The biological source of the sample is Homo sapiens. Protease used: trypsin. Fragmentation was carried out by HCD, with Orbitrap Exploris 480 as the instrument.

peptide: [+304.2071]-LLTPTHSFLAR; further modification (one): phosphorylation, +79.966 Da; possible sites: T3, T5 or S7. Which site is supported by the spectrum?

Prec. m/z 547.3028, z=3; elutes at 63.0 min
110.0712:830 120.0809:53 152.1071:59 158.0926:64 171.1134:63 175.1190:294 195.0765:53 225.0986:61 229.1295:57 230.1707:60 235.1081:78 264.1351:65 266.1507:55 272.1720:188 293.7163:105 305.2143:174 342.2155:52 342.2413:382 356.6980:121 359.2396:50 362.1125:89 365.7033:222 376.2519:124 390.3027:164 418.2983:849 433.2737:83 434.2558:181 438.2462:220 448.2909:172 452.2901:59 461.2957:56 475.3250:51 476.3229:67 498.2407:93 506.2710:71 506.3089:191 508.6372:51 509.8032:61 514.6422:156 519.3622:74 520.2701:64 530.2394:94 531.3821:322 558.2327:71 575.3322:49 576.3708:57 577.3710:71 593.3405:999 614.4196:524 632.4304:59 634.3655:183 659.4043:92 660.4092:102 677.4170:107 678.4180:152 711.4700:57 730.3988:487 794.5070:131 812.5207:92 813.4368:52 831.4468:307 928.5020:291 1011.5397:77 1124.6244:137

The location is T3: [+304.2071]-LLT[+79.9663]PTHSFLAR. Compatible with y(7) at 831.4468 and y(8) at 928.5020: T3. Not compatible: T5. ion(s): y(5) at 593.3405, y(6) at 730.3988 and y(7) at 831.4468 | fits: T3 | does not fit: S7.

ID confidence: secure
Marked peaks:
ion	m/z
y(1)	175.1190
y(3)	359.2396
y(4)	506.3089
y(5)	593.3405
y(6)	730.3988
y(6)++	365.7033
y(7)	831.4468
y(8)	928.5020
b(1)	418.2983
b(2)	531.3821
y(1)-NH3	158.0926
y(2)-NH3	229.1295
y(3)-NH3	342.2155
y(5)-H2O	575.3322
y(6)-H2O++	356.6980
y(7)-H2O	813.4368
y(9)-H3PO4	1011.5397
y(9)-H3PO4++	506.2710
y(10)-H3PO4	1124.6244
b(3)-H3PO4	614.4196
b(4)-H3PO4	711.4700
b(5)-H3PO4	812.5207
a(1)	390.3027
p-H3PO4+++	514.6422
internal HS	225.0986
internal SF	235.1081
immonium H	110.0712
immonium F	120.0809
intact tag	305.2143